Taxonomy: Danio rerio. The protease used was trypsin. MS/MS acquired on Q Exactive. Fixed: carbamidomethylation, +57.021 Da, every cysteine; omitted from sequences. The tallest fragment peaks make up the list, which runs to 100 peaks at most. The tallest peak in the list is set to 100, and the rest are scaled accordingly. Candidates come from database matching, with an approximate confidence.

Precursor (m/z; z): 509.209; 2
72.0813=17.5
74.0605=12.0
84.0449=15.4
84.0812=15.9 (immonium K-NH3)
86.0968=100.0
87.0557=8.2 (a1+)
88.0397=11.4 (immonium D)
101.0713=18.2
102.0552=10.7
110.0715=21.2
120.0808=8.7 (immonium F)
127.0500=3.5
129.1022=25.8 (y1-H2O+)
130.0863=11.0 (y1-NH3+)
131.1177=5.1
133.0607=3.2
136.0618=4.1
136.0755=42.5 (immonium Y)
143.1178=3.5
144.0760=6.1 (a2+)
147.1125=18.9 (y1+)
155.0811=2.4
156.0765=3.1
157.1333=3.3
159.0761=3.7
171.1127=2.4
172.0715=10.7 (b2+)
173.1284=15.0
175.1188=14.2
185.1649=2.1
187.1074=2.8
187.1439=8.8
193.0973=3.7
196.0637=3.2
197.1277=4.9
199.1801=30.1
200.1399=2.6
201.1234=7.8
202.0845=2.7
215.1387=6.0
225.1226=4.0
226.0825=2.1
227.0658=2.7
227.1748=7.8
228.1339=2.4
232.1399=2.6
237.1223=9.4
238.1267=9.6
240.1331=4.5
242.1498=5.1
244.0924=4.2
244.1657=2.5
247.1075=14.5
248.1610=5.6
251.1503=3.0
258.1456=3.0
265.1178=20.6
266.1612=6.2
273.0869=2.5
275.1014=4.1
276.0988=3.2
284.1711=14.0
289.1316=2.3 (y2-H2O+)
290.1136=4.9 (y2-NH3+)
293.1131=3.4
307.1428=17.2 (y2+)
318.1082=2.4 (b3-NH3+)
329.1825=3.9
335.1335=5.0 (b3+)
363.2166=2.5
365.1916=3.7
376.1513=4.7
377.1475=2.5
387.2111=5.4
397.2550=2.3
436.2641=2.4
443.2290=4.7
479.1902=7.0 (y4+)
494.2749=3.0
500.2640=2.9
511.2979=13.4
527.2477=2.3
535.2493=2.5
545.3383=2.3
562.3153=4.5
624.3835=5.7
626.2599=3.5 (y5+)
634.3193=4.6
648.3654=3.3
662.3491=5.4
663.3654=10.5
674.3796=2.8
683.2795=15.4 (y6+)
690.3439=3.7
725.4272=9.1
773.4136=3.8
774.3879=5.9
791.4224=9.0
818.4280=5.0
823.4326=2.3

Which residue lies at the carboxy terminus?
Lysine (K).

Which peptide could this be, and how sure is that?
NGYGFGDCK
Estimated probability: 0.99

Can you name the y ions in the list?
y1, y2, y4, y5 and y6.

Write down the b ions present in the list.
b2 and b3.

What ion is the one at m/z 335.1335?
m/z: 335.1335 | Ion: b3+ | Description: the first 3 residues (NGY), charge 1+

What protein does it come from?
Serine/arginine-rich splicing factor 9 (srsf9, F1QVC6), residues 63 to 71.